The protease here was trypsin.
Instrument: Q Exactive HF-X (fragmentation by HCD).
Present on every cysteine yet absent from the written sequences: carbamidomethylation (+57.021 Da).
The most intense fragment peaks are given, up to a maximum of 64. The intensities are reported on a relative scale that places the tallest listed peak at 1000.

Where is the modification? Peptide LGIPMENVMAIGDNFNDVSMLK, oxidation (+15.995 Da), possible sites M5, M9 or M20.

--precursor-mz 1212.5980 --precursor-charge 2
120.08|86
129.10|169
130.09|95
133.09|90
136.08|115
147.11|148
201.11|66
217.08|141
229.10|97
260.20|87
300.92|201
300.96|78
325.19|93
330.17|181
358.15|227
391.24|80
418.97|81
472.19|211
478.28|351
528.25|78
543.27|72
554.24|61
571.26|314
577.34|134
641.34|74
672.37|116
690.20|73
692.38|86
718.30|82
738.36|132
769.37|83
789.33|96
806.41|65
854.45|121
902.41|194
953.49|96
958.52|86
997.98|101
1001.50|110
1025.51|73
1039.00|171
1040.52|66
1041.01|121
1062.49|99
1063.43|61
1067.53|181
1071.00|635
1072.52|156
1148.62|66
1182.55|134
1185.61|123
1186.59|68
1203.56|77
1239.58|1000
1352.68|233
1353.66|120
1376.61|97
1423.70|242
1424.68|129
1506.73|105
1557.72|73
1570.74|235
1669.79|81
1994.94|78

A fit to b8 at 854.45, y14 at 1570.74 and y15 at 1669.79 is obtained with M9 and not with M5. Supporting ion data: y4 at 478.28, y11 at 1239.58 and y13 at 1423.70. Fit: M9, not M20. The modification is located at M9, i.e. LGIPMENVM[Oxidation]AIGDNFNDVSMLK.

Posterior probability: 0.99
Peaks accounted for:
- 120.08: imm. F
- 129.10: y1-H2O
- 130.09: y1-NH3
- 147.11: y1
- 201.11: internal PM-CO
- 229.10: internal PM
- 260.20: y2
- 358.15: internal PME
- 391.24: y3
- 472.19: internal PMEN
- 478.28: y4
- 571.26: internal PMENV
- 577.34: y5
- 641.34: b6
- 692.38: y6
- 718.30: internal PMENVM[Oxidation]
- 738.36: b7-NH3
- 806.41: y7
- 854.45: b8
- 953.49: y8
- 1001.50: b9
- 1039.00: y19-CH4SO 2+
- 1062.49: y19-NH3 2+
- 1067.53: y9
- 1071.00: y19 2+
- 1072.52: b10
- 1182.55: y10
- 1185.61: b11
- 1203.56: precursor-H2O 2+
- 1239.58: y11
- 1352.68: y12
- 1423.70: y13
- 1570.74: y14
- 1669.79: y15